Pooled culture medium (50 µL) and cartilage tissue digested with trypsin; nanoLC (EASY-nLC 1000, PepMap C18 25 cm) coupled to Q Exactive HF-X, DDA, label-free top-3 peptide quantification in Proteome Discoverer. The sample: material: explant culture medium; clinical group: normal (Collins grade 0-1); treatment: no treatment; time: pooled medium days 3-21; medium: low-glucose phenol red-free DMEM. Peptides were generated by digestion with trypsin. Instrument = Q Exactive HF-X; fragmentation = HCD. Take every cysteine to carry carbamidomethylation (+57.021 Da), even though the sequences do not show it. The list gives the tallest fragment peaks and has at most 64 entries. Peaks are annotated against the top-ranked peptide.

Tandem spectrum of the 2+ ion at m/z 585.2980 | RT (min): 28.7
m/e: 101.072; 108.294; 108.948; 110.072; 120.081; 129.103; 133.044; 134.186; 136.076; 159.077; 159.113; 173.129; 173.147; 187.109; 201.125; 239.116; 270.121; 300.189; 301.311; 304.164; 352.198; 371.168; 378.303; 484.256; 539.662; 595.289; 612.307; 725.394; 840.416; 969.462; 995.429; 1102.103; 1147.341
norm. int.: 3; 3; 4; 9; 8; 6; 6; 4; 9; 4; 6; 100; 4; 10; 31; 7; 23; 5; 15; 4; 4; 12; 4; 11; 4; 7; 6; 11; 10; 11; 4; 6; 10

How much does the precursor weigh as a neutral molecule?
In daltons, 1168.581, from (m/z − 1.00728) × 2.

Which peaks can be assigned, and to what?
270.121 y2, 371.168 y3, 484.256 y4, 612.307 y5, 725.394 y6, 840.416 y7, 969.462 y8, 201.125 b2, 595.289 y5-NH3, 173.129 a2, 239.116 internal TH, 352.198 internal LTH, 101.072 imm Q, 110.072 imm H

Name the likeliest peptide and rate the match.
SLEDLQLTHN (firm, 99%)